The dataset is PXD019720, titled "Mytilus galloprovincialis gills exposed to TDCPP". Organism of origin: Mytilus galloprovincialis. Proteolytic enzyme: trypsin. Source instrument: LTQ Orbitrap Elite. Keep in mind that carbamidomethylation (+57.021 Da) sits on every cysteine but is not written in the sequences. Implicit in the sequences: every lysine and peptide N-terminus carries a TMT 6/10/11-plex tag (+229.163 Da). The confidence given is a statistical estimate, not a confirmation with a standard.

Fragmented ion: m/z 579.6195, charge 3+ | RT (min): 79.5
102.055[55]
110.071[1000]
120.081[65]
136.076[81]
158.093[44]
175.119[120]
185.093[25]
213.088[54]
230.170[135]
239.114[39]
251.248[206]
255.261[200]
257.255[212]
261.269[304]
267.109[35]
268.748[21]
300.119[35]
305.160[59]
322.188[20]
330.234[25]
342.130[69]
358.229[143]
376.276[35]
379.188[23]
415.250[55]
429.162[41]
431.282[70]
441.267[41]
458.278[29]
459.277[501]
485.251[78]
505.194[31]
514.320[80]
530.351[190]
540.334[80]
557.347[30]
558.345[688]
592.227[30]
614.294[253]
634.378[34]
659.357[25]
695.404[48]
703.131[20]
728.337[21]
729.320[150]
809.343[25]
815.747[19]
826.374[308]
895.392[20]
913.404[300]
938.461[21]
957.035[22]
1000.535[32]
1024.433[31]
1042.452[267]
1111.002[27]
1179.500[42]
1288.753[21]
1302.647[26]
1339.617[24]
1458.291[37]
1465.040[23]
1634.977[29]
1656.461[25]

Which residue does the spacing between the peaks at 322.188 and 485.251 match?
Gap 163.063: tyrosine (Y), residue mass 163.063.

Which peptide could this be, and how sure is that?
QTVHESPDEYFR, 0.99

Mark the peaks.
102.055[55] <Imm-E>
110.071[1000] <Imm-H>
120.081[65] <Imm-F>
136.076[81] <Imm-Y>
158.093[44] <y1-NH3+>
175.119[120] <y1+>
185.093[25] <SP internal>
213.088[54] <PD internal>
230.170[135] <cleaved tag>
239.114[39] <HE-CO internal>
251.248[206] <?>
255.261[200] <?>
257.255[212] <?>
261.269[304] <?>
267.109[35] <HE internal>
268.748[21] <?>
300.119[35] <SPD internal>
305.160[59] <y2-NH3+>
322.188[20] <y2+>
330.234[25] <a1+>
342.130[69] <PDE internal>
358.229[143] <b1+>
376.276[35] <?>
379.188[23] <?>
415.250[55] <?>
429.162[41] <ESPD internal>
431.282[70] <a2+>
441.267[41] <b2-H2O+>
458.278[29] <?>
459.277[501] <b2+>
485.251[78] <y3+>
505.194[31] <PDEY internal>
514.320[80] <?>
530.351[190] <a3+>
540.334[80] <b3-H2O+>
557.347[30] <?>
558.345[688] <b3+>
592.227[30] <?>
614.294[253] <y4+>
634.378[34] <?>
659.357[25] <?>
695.404[48] <b4+>
703.131[20] <?>
728.337[21] <?>
729.320[150] <y5+>
809.343[25] <y6-NH3+>
815.747[19] <?>
826.374[308] <y6+>
895.392[20] <y7-H2O+>
913.404[300] <y7+>
938.461[21] <?>
957.035[22] <?>
1000.535[32] <?>
1024.433[31] <y8-H2O+>
1042.452[267] <y8+>
1111.002[27] <?>
1179.500[42] <y9+>
1288.753[21] <?>
1302.647[26] <?>
1339.617[24] <?>
1458.291[37] <?>
1465.040[23] <?>
1634.977[29] <?>
1656.461[25] <?>

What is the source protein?
EF-hand domain-containing protein 1 (MGAL_10B034900, A0A8B6DR40), residues 1255 to 1266.

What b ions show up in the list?
b1, b2, b3 and b4.

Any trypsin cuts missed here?
No, none.

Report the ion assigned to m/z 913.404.
That's y7+ at m/z 913.404, in other words the last 7 residues (SPDEYFR), charge 1+.